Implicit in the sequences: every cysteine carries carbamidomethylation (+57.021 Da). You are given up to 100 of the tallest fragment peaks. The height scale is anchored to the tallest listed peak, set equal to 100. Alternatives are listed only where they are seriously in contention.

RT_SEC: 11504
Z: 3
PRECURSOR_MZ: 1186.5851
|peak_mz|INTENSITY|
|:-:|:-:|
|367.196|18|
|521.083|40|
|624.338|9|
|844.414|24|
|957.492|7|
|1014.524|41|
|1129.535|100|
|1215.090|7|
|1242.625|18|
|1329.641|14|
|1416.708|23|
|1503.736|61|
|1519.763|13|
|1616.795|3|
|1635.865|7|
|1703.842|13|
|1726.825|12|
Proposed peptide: GDFKPNVNEQPGSASVVQSISSSLN[+0.9840]GIGYSGIGYK (very likely)
Modifications: deamidation on N25; Calculated mass: 3556.7322 Da; Error: +0.4 ppm; Bond coverage: 13 of 34; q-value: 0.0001
Peak identities:
367.196 → y3
624.338 → y6
844.414 → y8
957.492 → y9
1014.524 → y10
1129.535 → b10
1215.090 → b24++
1242.625 → y12
1416.708 → y14
1503.736 → y15
1616.795 → y16
1703.842 → y17
1726.825 → b17

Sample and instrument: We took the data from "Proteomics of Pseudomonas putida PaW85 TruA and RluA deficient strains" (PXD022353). organism=Pseudomonas putida KT2440. Conditions of this sample: strain: PaW85 (KT2440 isogenic); material: whole cells; genotype: rluA deletion; medium: M9 glucose + casamino acids; time: mid-log phase. The protein sample was treated with trypsin for digestion. Run on LTQ Orbitrap XL.